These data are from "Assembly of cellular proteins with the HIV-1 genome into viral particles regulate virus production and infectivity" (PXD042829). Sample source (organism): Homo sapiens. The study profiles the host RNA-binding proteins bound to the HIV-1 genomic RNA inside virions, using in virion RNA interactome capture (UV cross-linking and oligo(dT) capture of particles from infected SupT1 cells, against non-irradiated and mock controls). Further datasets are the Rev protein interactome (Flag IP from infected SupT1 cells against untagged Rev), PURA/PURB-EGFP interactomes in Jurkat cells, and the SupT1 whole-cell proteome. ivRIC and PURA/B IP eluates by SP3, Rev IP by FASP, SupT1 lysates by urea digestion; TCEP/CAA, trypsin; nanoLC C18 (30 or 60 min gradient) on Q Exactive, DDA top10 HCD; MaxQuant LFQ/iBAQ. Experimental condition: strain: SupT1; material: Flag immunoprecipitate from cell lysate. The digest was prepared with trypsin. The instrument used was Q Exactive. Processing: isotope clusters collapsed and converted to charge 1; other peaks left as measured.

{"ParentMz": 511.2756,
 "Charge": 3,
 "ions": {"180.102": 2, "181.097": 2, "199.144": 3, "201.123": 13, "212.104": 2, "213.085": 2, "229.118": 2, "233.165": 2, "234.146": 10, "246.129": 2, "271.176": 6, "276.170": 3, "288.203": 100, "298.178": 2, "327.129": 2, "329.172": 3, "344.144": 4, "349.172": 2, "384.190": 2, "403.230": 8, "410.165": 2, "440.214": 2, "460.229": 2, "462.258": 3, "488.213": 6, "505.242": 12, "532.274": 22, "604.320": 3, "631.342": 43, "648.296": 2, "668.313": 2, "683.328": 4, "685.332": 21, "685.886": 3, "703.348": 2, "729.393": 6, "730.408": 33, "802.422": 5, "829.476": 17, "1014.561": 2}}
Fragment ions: 288.203 (y2); 403.230 (y3); 532.274 (y4); 631.342 (y5); 730.408 (y6); 829.476 (y7); 276.170 (b2); 505.242 (b4); 703.348 (b6); 802.422 (b7); 271.176 (y2-NH3); 488.213 (b4-NH3); 685.332 (b6-H2O); 199.144 (internal-VV); 201.123 (internal-TV); 212.104 (internal-NP); 229.118 (internal-VE); 298.178 (internal-PTV); 327.129 (internal-DNP); 344.144 (internal-VED)
Potential peptides:
1) FKDNPTVVVEDLR (0.99)
Mods: none; Elemental formula: C68H110N18O22; Calculated monoisotopic mass: 1530.8042 Da; Error: +0.5 ppm; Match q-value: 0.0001; From protein: Arf-GAP with coiled-coil, ANK repeat and PH domain-containing protein 2 (ACAP2, Q15057); Location: 302-314; Taxon: Homo sapiens; Precursor neutral mass: 1530.805 Da; Order taken from the database: F1-K2, D3-N4, P5-T6, L12-R13